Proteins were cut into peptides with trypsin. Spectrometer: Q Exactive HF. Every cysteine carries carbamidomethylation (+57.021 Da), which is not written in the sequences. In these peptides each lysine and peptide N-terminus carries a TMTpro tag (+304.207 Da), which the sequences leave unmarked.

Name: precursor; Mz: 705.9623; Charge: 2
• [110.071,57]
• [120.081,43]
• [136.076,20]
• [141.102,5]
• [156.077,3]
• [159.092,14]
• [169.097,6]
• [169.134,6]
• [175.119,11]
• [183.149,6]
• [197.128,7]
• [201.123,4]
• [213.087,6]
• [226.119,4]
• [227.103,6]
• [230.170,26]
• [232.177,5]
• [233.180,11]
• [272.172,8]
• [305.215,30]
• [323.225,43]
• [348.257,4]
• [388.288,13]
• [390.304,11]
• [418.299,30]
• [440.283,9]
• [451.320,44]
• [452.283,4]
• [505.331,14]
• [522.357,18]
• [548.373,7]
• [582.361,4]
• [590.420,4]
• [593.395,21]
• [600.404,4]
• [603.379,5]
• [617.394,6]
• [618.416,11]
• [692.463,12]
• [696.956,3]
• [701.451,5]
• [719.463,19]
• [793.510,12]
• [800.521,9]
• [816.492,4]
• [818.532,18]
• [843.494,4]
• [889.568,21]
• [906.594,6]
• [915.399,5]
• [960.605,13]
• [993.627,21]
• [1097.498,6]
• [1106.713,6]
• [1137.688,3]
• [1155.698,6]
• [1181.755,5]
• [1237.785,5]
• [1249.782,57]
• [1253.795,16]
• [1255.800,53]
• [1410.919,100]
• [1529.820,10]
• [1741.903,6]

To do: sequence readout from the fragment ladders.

The precursor ion at m/z 705.9623 carries charge 2+, so its neutral mass is 1409.910 Da.

From a start of water plus a proton (19.018), the y ions read from the C-terminal end:
y1 451.320: +432.302 = K(+304.21)
y2 522.357: +71.037 = A
y3 593.395: +71.038 = A
y4 692.463: +99.068 = V
y5 793.510: +101.047 = T
y6 906.594: +113.084 = L/I
y7 993.627: +87.033 = S
End of the y ladder to MH+: 417.29 = L/I with the terminal +304.21

b series | from N-terminus | start H+ (1.007):
b1 418.299: +417.292 = L/I with the terminal +304.21
b2 505.331: +87.032 = S
b3 618.416: +113.085 = L/I
b4 719.463: +101.047 = T
b5 818.532: +99.069 = V
b6 889.568: +71.036 = A
b7 960.605: +71.037 = A
Last b ion to MH+ minus water: 432.30 = K(+304.21)

Assigned peptide ISLTVAAK, theoretical mass 1409.910 Da. Caveat: nothing in these steps tells L from I.

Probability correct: 99%
Fragment assignments: 305.215 = cleaved tag; 390.304 = a1; 418.299 = b1; 451.320 = y1; 505.331 = b2; 522.357 = y2; 590.420 = a3; 593.395 = y3; 600.404 = b3-H2O; 618.416 = b3; 692.463 = y4; 696.956 = precursor-H2O++; 701.451 = b4-H2O; 719.463 = b4; 793.510 = y5; 800.521 = b5-H2O; 818.532 = b5; 889.568 = b6; 906.594 = y6; 960.605 = b7; 993.627 = y7; 1410.919 = precursor